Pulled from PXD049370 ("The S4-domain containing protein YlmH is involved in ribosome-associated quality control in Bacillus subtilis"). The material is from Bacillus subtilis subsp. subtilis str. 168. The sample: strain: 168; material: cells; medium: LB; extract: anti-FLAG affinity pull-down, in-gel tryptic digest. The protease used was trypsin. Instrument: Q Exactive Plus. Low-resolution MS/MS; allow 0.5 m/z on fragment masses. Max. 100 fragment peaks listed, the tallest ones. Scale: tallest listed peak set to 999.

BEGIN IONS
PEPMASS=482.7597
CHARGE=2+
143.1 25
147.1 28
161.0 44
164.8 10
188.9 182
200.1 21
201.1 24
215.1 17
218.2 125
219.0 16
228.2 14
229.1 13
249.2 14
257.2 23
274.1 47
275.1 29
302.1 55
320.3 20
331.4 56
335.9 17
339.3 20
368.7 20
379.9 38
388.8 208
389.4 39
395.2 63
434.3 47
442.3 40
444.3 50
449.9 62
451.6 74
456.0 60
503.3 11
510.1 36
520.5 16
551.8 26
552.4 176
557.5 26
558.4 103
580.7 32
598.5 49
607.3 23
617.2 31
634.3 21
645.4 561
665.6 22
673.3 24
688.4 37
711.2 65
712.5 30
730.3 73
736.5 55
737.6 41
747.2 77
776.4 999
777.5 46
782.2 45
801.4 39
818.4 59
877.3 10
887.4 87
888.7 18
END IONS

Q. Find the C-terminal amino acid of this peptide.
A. That is lysine (K).

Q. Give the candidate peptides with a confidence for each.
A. STMSNLLAK
Estimated confidence: near certain, 99%

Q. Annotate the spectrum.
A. y7 776.4, y6 645.4, y7++ 388.8, b2 188.9, y2 218.2, y5 558.4, b7 747.2, b7-NH3 730.3, b8 818.4, y3 331.4, b3-H2O 302.1, y4 444.3, y7 M+1 777.5, a2 161.0, b8-NH3 801.4, y1 147.1, y2-NH3 201.1, b6 634.3, y2-H2O 200.1

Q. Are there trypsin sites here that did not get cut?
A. None present.

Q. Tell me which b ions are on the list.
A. b2, b6, b7 and b8.

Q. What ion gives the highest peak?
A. The peak at m/z 776.4 comes from y7, that is, the last 7 residues (MSNLLAK), charge 1+.